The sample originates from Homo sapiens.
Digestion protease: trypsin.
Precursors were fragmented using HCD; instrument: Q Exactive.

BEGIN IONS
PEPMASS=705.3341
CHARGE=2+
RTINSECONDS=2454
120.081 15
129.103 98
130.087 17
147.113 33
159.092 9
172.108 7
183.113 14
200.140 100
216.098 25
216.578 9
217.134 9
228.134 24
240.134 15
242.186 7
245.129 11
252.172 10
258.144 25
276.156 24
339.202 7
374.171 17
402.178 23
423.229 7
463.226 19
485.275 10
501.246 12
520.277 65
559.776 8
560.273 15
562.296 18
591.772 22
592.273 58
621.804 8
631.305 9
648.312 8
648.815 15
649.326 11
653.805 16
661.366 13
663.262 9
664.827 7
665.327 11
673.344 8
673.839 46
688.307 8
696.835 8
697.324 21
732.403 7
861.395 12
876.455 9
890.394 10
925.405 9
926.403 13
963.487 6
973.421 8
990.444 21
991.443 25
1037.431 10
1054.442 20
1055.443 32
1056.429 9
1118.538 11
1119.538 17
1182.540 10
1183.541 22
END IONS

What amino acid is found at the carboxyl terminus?
Residue: lysine (K).

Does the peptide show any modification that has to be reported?
Yes, modified as follows: oxidation on M5.

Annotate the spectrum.
| m/z | ion |
|---|---|
| 147.113 | y1 |
| 276.156 | y2 |
| 423.229 | y3 |
| 520.277 | y4 |
| 649.326 | y5 |
| 925.405 | y7 |
| 1054.442 | y8 |
| 1182.540 | y9 |
| 591.772 | y9²⁺ |
| 648.312 | y10²⁺ |
| 228.134 | b2 |
| 485.275 | b4 |
| 890.394 | b7 |
| 129.103 | y1-H2O |
| 130.087 | y1-NH3 |
| 258.144 | y2-H2O |
| 631.305 | y5-H2O |
| 861.395 | y7-CH4SO |
| 990.444 | y8-CH4SO |
| 1118.538 | y9-CH4SO |
| 559.776 | y9-CH4SO²⁺ |
| 339.202 | b3-NH3 |
| 200.140 | a2 |
| 374.171 | int. EPF |
| 120.081 | Imm-F |
| 991.443 | y8-CH4SO iso1 |

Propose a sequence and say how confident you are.
1. NLKEM(ox)EEPFEK (0.99)

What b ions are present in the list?
b2, b4 and b7.

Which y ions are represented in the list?
y1, y2, y3, y4, y5, y7, y8, y9 and y10.

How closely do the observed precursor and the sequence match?
Calculated m/z 705.3345 implies an error of -0.6 ppm.